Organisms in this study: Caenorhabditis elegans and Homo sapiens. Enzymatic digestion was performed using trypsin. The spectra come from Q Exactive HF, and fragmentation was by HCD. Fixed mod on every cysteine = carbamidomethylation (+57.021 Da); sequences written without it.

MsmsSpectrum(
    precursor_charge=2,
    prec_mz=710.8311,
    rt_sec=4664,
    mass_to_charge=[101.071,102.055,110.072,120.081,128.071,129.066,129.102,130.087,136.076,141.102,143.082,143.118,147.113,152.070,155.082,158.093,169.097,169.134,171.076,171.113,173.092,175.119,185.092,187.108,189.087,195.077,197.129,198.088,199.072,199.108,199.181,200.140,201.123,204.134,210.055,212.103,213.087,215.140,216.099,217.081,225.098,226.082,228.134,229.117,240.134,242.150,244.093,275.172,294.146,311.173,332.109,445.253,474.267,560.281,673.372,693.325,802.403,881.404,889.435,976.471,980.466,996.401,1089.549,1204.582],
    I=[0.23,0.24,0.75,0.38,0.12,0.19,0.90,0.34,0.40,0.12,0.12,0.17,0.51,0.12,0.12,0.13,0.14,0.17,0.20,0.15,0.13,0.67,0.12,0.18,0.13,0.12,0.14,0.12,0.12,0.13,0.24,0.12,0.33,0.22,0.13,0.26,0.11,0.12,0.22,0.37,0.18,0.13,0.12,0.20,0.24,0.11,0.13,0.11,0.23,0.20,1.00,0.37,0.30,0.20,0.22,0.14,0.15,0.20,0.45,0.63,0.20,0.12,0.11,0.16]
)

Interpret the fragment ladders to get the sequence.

The precursor at m/z 710.8311, charge 2+, has a neutral mass of 1419.648 Da.

y ions: C-terminus first, starting mass water plus a proton (19.018):
y1 175.119: +156.101 = R
y 445.253: +270.134 = a mass that would fit N + R
y 560.281: +115.028 = D
y 673.372: +113.091 = L/I
y 802.403: +129.031 = E
y 889.435: +87.032 = S
y 976.471: +87.036 = S
y 1089.549: +113.078 = L/I
y 1204.582: +115.033 = D
Beyond the last y ion, up to the whole peptide (MH+): 216.07 = a mass that would fit D + T, or E + S

b ladder (N-terminus first), start = proton (1.007):
b2 217.081: +216.074 = a mass that would fit D + T, or E + S
b3 332.109: +115.028 = D

So far the sequence reads (216.074 Da)DLSSELD(270.134 Da)R, with masses in place of the unread parts. Leu and Ile weigh the same, so both are written L.

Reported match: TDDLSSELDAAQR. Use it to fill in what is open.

TD weighs 216.075, for the gap of 216.074.
AAQ weighs 270.133, for the gap of 270.134.
The peptide's calculated mass is 1419.648 Da.

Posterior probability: 99%
Fragment matches: b(3) 332.109, y(1) 175.119, y(9) 976.471, y(8) 889.435, y(4) 445.253, b(2) 217.081, imm. E 102.055, imm. Q 101.071, y(6) 673.372, y(5) 560.281, y(11) 1204.582, y(7) 802.403, y(1)-NH3 158.093, a(2) 189.087, b(2)-H2O 199.072, y(10) 1089.549